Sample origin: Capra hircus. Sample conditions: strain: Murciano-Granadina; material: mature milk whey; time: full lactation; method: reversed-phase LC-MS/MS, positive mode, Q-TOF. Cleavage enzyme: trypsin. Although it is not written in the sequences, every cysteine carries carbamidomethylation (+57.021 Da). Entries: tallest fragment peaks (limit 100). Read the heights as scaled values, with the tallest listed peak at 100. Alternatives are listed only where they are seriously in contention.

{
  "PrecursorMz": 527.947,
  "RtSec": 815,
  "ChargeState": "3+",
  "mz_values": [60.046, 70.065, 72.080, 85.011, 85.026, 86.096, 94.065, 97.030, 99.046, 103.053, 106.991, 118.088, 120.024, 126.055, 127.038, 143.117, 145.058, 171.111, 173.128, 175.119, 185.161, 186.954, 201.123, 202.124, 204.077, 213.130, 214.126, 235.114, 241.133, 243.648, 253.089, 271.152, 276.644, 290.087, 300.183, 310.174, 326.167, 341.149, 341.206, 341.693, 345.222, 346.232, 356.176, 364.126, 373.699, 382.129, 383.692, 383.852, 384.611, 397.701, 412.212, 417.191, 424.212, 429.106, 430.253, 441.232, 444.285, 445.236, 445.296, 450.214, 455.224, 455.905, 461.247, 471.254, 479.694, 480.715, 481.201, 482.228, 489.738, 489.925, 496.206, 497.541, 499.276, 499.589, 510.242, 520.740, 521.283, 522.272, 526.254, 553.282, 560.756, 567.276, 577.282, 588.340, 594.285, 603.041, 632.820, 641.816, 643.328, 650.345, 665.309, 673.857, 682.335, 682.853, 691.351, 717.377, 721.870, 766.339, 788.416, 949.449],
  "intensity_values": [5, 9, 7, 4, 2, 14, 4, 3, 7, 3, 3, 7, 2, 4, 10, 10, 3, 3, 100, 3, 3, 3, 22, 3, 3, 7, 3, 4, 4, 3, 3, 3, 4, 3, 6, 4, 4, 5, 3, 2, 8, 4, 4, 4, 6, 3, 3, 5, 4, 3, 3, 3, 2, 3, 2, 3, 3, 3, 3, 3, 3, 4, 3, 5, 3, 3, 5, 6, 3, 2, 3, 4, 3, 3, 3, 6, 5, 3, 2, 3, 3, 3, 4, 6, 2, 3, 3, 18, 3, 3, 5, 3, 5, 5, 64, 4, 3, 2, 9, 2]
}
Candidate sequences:
#1 SLVEDHIAEGSVAVR (very strong)
Mods: none
Elemental formula: C67H112N20O24
Calculated mass: 1580.8158 Da
Share of listed intensity explained: 54%
Measured neutral mass: 1580.819 Da
Annotated peaks: 72.08 [imm(V)], 86.10 [imm(L/I)], 143.12 [VA-CO internal], 145.06 [GS internal], 171.11 [VA internal], 173.13 [a2], 175.12 [y1], 201.12 [b2], 253.09 [DH internal], 300.18 [b3], 345.22 [y3], 382.13 [EDH internal], 397.70 [b7²⁺], 424.21 [b8-H2O²⁺], 444.29 [y4], 481.20 [VEDH internal], 522.27 [parent-NH3³⁺], 526.25 [b10²⁺], 560.76 [b11-H2O²⁺], 588.34 [y6], 632.82 [y12-H2O²⁺], 641.82 [y12²⁺], 682.34 [y13-H2O²⁺], 682.85 [y13-NH3²⁺], 691.35 [y13²⁺], 717.38 [y7], 788.42 [y8]